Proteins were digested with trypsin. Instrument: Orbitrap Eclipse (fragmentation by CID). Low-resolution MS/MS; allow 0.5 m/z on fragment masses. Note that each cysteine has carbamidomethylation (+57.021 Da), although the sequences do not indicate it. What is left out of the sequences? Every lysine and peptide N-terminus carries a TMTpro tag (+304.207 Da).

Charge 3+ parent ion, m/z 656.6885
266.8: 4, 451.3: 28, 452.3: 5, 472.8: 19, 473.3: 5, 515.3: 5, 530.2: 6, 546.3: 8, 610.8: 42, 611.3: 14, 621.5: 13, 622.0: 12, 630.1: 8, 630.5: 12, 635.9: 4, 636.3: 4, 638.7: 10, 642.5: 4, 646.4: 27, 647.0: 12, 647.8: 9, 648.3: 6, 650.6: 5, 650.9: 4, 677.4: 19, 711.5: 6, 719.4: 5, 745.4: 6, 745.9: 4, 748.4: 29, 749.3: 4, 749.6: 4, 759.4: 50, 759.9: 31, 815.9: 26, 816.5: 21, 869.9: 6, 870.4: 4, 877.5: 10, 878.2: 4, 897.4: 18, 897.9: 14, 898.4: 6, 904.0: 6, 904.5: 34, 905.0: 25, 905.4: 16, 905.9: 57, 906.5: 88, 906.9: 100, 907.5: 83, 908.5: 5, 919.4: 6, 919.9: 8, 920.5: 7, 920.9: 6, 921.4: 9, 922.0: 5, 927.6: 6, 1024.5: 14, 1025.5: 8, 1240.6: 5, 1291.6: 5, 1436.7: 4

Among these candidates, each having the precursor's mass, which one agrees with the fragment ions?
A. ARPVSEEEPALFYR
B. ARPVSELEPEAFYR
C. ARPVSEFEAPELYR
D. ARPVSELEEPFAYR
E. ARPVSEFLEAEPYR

It's C: ARPVSEFEAPELYR.

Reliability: 99%
Matched peaks: b11++ at 759.4 | b8++ at 610.8 | y6 at 748.4 | y3 at 451.3 | b9++ at 646.4 | b12++ at 815.9 | y5 at 677.4 | b6++ at 472.8 | b13++ at 897.4 | y8 at 1024.5 | y7 at 877.5 | y8 iso1 at 1025.5 | b7++ at 546.3 | b6-NH3 at 927.6 | b4-NH3 at 711.5 | y3 iso1 at 452.3 | y12++ at 719.4 | b9 at 1291.6 | y10 at 1240.6 | b2-NH3 at 515.3 | y12 at 1436.7 | y6 iso1 at 749.3 | b2++ at 266.8